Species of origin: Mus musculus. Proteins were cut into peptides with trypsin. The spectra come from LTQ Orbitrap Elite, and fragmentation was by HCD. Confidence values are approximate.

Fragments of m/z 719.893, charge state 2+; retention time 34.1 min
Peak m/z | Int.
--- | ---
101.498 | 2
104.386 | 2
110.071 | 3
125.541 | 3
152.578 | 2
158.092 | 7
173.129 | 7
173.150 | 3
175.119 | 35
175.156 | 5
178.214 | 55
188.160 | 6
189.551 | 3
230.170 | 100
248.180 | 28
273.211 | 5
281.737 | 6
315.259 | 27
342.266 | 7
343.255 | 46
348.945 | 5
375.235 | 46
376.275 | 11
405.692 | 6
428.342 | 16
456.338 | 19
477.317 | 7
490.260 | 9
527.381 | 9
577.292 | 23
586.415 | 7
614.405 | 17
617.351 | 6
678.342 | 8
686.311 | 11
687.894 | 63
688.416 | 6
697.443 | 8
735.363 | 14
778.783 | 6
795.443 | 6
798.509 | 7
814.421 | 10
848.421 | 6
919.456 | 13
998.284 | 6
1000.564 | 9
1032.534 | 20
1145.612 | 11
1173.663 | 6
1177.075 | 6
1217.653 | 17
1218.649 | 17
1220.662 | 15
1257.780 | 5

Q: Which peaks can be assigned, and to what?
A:
- 175.119: y1
- 375.235: y3
- 490.260: y4
- 577.292: y5
- 678.342: y6
- 343.255: b1
- 456.338: b2
- 527.381: b3
- 614.405: b4
- 158.092: y1-NH3
- 1032.534: y10-CH4SO
- 697.443: b5-CH4SO
- 315.259: a1
- 428.342: a2
- 586.415: a4
- 687.894: prec-CH4SO^2
- 230.170: whole tag

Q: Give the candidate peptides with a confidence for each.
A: [TMT6plex]-LIASM[Oxidation]TSDSLR
Certainty: near certain, 99%

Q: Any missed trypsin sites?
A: Count: 0.

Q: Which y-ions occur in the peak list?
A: y1, y3, y4, y5 and y6.

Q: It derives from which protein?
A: Coagulation factor XIII A chain (F13a1, Q8BH61), residues 706 to 716.

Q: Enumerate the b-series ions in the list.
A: b1, b2, b3 and b4.